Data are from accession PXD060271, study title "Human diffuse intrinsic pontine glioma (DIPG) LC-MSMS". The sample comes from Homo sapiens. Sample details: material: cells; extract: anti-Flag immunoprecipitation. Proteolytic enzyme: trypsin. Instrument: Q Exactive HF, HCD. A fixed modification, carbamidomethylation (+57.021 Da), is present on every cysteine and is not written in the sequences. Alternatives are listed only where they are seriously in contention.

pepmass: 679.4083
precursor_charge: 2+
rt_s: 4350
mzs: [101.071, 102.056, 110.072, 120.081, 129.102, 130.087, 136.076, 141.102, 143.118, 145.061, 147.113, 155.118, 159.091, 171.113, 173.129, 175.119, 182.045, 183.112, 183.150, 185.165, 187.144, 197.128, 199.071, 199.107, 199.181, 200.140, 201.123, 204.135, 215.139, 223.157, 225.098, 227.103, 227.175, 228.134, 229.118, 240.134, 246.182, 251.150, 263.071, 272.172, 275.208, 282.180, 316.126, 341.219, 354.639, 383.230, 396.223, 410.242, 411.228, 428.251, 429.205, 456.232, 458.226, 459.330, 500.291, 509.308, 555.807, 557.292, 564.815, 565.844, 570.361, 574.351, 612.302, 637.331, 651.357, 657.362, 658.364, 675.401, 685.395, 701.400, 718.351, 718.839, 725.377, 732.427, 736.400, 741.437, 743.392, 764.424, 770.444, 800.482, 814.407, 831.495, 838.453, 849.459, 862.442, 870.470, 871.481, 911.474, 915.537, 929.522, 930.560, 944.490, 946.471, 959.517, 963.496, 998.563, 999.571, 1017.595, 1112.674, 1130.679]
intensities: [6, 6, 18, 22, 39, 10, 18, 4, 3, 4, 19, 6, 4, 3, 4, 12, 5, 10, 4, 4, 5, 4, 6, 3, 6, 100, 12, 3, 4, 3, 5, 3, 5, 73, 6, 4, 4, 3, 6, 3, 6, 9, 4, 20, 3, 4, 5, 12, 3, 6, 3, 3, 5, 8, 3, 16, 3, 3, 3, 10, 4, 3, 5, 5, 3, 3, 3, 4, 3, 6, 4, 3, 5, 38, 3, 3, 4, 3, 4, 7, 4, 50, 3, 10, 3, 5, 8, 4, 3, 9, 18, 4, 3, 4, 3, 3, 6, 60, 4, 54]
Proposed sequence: NILSVVGTDALKK - 0.99
Modifications: none
Formula: C60H108N16O19
Error: +3.2 ppm
Bond coverage: 10 of 12
From protein: U4/U6 small nuclear ribonucleoprotein Prp4 (PRPF4, O43172)
Position in protein: 135-147
Peak identities: 129.102 = y1-H2O, 130.087 = y1-NH3, 147.113 = y1, 173.129 = internal LS-CO, 183.112 = internal LS-H2O, 199.181 = internal IL-CO, 200.140 = a2, 201.123 = internal LS, 227.175 = internal IL, 228.134 = b2, 275.208 = y2, 341.219 = b3, 410.242 = b4-H2O, 411.228 = b4-NH3, 428.251 = b4, 459.330 = y4, 500.291 = y10-H2O^2, 565.844 = y11^2, 574.351 = y5, 675.401 = y6, 732.427 = y7, 831.495 = y8, 930.560 = y9, 1017.595 = y10, 1112.674 = y11-H2O, 1130.679 = y11